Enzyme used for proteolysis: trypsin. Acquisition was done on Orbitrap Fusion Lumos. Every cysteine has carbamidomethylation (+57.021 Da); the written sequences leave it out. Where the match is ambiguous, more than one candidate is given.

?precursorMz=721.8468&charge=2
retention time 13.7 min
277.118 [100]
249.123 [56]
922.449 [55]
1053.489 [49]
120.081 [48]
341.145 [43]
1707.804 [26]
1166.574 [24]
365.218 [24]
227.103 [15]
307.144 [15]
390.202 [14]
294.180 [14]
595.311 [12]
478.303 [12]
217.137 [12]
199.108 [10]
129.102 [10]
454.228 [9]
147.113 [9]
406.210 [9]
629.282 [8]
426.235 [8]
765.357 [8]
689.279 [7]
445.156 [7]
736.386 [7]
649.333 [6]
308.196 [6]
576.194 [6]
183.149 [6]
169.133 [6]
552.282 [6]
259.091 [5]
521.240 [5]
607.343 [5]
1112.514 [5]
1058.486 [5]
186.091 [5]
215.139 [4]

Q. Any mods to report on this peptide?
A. Nope.

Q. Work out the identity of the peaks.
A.
147.11 → y1 +K
294.18 → y2 +F
365.22 → y3 +A
478.30 → y4 +I
607.34 → y5 +E
736.39 → y6 +E
922.45 → y8 +GE
1053.49 → y9 +M
1166.57 → y10 +I
277.12 → b2 +FE
390.20 → b3 +I
521.24 → b4 +M
129.10 → y1-H2O
249.12 → a2
259.09 → EE internal
445.16 → GEEE internal
120.08 → imm F

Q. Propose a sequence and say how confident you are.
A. FEIMGEEEIAFK
Conf.: secure

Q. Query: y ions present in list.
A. y1, y2, y3, y4, y5, y6, y8, y9 and y10.

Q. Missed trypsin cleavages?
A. None present.

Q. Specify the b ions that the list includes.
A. b2, b3 and b4.